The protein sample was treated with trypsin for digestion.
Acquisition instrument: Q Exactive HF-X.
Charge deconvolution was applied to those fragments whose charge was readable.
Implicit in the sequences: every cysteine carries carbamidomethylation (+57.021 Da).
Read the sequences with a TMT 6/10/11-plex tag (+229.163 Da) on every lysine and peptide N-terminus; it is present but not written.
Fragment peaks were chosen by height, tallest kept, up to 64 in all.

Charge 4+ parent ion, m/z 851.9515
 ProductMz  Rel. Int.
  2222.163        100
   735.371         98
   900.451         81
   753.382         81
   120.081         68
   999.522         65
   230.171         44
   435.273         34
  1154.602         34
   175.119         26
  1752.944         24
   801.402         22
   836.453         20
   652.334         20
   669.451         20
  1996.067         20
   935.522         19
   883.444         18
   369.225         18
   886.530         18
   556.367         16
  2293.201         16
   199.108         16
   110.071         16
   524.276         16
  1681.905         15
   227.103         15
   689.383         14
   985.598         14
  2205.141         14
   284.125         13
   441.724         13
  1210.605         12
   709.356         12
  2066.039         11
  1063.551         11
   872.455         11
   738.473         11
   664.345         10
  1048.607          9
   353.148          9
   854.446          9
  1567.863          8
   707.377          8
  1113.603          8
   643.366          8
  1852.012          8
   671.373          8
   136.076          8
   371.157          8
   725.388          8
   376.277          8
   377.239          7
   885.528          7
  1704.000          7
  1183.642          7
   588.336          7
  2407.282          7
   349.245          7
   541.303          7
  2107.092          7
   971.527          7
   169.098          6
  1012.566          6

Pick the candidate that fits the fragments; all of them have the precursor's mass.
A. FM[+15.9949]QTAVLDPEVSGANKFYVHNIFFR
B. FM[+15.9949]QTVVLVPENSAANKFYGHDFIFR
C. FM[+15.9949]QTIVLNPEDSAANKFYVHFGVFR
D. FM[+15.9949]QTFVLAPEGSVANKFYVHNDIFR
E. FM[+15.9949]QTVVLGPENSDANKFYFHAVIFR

Select D (FM[+15.9949]QTFVLAPEGSVANKFYVHNDIFR). Count of matched b and y ions: 5 for A, 7 for B, 5 for C, 19 for D and 6 for E.

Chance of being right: 99%
Ions assigned: [(110.071, "immonium H"), (120.081, "immonium F"), (136.076, "immonium Y"), (169.098, "internal AP"), (175.119, "y_1"), (199.108, "internal PE-CO"), (227.103, "internal PE"), (230.171, "intact tag"), (284.125, "internal PEG"), (349.245, "a_1"), (371.157, "internal PEGS"), (377.239, "b_1"), (435.273, "y_3"), (524.276, "b_2"), (588.336, "b_3-CH4SO"), (652.334, "b_3"), (664.345, "y_5"), (689.383, "b_4-CH4SO"), (725.388, "a_4"), (735.371, "b_4-H2O"), (753.382, "b_4"), (801.402, "y_6"), (836.453, "b_5-CH4SO"), (872.455, "a_5"), (883.444, "y_7-NH3"), (900.451, "b_5"), (935.522, "b_6-CH4SO"), (971.527, "a_6"), (999.522, "b_6"), (1048.607, "b_7-CH4SO"), (1183.642, "b_8"), (1210.605, "y_9"), (1567.863, "y_10"), (1681.905, "y_11"), (1752.944, "y_12"), (1852.012, "y_13"), (1996.067, "y_15"), (2107.092, "y_16-H2O"), (2205.141, "y_17-NH3"), (2222.163, "y_17"), (2293.201, "y_18")]